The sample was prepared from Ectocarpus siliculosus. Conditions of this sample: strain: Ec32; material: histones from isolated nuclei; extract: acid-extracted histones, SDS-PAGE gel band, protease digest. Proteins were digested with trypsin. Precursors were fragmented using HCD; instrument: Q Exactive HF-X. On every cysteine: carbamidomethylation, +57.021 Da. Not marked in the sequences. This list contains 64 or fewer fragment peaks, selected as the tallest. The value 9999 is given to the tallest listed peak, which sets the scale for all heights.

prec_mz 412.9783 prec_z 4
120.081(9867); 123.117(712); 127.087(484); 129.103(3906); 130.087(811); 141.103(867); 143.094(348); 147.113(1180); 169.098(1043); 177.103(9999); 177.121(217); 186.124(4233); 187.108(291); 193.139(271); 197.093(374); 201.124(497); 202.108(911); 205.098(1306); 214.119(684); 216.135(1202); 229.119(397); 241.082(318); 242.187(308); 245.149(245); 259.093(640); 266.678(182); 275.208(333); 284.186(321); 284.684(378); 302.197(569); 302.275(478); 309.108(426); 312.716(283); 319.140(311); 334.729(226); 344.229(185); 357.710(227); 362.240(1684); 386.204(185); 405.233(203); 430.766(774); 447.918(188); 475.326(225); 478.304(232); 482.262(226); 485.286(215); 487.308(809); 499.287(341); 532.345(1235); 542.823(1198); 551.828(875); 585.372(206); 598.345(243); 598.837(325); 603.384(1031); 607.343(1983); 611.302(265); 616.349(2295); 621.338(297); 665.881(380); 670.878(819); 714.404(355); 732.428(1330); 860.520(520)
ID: GFNVEELKEAGISKK (0.99)
Elemental formula: C73H121N19O24 | Precursor error: +0.5 ppm | Explained intensity: 82% | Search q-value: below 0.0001 | Protein's organism: Ectocarpus siliculosus | Residues whose order the peaks leave open: G1-F2
Peak identities: F immonium 120.08; y1-H2O 129.10; y1-NH3 130.09; y1 147.11; a2 177.10; int NV-CO 186.12; int IS 201.12; b2 205.10; int NV 214.12; int SK 216.14; int VE 229.12; int EE-H2O 241.08; int LK 242.19; int EE 259.09; y5++ 266.68; y2 275.21; y6++ 302.20; b3 319.14; y3-H2O 344.23; y7-H2O++ 357.71; y3 362.24; int KEAG 386.20; y8++ 430.77; y4 475.33; y9-H2O++ 478.30; y9++ 487.31; y5 532.35; y10-H2O++ 542.82; y10++ 551.83; y6-H2O 585.37; y6 603.38; y11-H2O++ 607.34; y11++ 616.35; y12++ 665.88; y7 732.43; y8 860.52